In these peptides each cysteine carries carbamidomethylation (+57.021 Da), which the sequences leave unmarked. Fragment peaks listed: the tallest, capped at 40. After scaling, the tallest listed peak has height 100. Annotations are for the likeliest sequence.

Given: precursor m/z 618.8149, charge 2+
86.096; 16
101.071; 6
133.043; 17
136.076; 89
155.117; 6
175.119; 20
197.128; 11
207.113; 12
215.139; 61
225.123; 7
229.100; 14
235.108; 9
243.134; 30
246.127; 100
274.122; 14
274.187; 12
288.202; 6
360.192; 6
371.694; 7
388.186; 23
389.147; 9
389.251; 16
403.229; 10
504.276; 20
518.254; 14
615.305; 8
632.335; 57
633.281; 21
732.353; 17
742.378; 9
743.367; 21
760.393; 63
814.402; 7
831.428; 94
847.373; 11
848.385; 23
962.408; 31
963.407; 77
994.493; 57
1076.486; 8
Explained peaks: {"175.119": "y1 +R", "288.202": "y2 +L", "389.251": "y3 +T", "504.276": "y4 +D", "632.335": "y5 +Q", "760.393": "y6 +Q", "831.428": "y7 +A", "994.493": "y8 +Y", "243.134": "b2 +EL", "615.305": "y5-NH3", "742.378": "y6-H2O", "743.367": "y6-NH3", "371.694": "y6-H2O²⁺", "814.402": "y7-NH3", "225.123": "b2-H2O", "388.186": "b3-H2O", "215.139": "a2", "207.113": "internal YA-CO", "235.108": "internal YA", "86.096": "immonium L/I", "101.071": "immonium Q", "136.076": "immonium Y"}
Ranking:
- ELYAQQDTLR (prob. 99%)
Formula: C53H85N15O19 | Monoisotopic mass: 1235.6146 Da | Share of listed intensity explained: 61% | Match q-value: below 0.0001 | Protein match: Myosin type II heavy chain (SMACR_01243, A0A8S8ZIF4) | Residues: 1306-1315 | Order not shown by the fragments: E1-L2
Looks chimeric with: CLDDVDDEVR (2+, m/z 618.26): b2 274.122, y2 274.187, b3 389.147, y3 403.229, y4 518.254, y5 633.281, y6 732.353, y7 847.373, y8 962.408

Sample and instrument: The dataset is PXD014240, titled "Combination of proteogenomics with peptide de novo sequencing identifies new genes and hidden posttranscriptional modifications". Sample organism: Sordaria macrospora. Peptides were generated by digestion with trypsin.